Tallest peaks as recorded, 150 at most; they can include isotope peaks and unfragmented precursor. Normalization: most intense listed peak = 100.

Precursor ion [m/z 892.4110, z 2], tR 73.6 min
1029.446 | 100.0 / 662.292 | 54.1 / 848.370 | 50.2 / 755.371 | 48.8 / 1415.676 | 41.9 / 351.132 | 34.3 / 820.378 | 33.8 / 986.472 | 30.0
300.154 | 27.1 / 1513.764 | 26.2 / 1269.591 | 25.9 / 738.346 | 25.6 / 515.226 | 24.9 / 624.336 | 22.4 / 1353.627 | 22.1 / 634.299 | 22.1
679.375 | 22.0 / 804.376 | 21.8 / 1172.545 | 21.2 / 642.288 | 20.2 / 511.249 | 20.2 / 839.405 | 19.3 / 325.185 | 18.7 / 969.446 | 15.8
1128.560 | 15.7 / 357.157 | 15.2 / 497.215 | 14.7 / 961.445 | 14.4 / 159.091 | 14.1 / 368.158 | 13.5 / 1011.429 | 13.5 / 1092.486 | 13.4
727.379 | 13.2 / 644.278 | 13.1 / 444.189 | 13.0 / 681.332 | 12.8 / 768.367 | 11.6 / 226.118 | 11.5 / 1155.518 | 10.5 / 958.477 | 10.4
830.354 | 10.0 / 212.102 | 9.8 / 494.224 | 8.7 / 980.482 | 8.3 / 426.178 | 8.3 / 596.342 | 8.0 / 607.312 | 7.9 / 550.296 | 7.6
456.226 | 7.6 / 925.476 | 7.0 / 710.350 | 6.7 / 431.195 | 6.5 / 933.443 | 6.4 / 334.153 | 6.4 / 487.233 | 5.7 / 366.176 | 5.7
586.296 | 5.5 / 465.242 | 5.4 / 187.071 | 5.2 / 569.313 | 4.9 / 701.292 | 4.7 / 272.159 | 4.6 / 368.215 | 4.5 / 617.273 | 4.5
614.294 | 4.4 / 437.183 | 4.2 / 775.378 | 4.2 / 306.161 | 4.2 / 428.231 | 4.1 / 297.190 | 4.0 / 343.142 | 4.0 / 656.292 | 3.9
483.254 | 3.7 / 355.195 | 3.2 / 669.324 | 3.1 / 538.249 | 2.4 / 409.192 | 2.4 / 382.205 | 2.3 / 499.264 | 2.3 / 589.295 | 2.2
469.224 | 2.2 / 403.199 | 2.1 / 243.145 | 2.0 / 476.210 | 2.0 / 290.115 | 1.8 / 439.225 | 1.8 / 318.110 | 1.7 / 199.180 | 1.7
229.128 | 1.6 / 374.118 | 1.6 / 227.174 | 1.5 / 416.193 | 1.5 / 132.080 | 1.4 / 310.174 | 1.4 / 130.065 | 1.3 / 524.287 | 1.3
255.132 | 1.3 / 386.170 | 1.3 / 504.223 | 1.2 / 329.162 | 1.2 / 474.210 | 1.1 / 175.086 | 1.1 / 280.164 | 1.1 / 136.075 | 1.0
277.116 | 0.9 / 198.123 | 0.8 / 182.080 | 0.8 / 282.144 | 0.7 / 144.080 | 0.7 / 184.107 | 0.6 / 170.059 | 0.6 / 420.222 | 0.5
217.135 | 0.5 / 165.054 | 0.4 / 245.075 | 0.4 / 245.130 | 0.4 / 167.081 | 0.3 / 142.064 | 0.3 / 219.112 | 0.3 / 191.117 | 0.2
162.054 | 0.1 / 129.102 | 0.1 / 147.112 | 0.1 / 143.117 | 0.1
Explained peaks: 182.080 y1; 368.158 y2; 515.226 y3; 1029.446 y8; 1353.627 y11; 187.071 b2; 300.154 b3; 431.195 b4; 642.288 b6; 755.371 b7; 980.482 b9; 1269.591 b12; 497.215 y3-H2O; 1011.429 y8-H2O; 282.144 b3-H2O; 738.346 b7-NH3; 272.159 a3; 403.199 a4; 614.294 a6; 727.379 a7; 290.115 int MSA; 325.185 int PNI; 343.142 int MPN; 357.157 int PQM; 437.183 int MSAF; 444.189 int PQMS; 456.226 int IMPN; 550.296 int PNIPQ; 662.292 int PQMSAF; 681.332 int PNIPQM; 136.075 imm Y; 159.091 imm W
Top hit: GEIMPNIPQMSAFWY
Certainty: firm, 99%
Modifications: none
Calculated mass: 1782.8109 Da
Precursor mass error: -2.0 ppm
Bond coverage: 9 of 14
Protein's organism: Escherichia coli
Observed mass: 1782.807 Da
Peptide ends: one end was not made by the enzyme
Residues the ladder does not order: G1-E2, P5-N6, P8-Q9, M10-A12

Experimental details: This sample is of Solanum tuberosum origin. The study examines how the potato immune regulator StBPA1 controls pattern-recognition receptor signalling and resistance to bacterial wilt and late blight. This run is an in vitro kinase assay in which recombinant GST-StBPA was incubated with the MBP-StBAK1 kinase domain, and phosphorylation sites on StBPA were mapped by LC-MS/MS. The sample: material: recombinant protein (GST-StBPA) in vitro kinase reaction; treatment: MBP-StBAK1 kinase domain. Enzymatic digestion was performed using trypsin. The measurements were made on Q Exactive.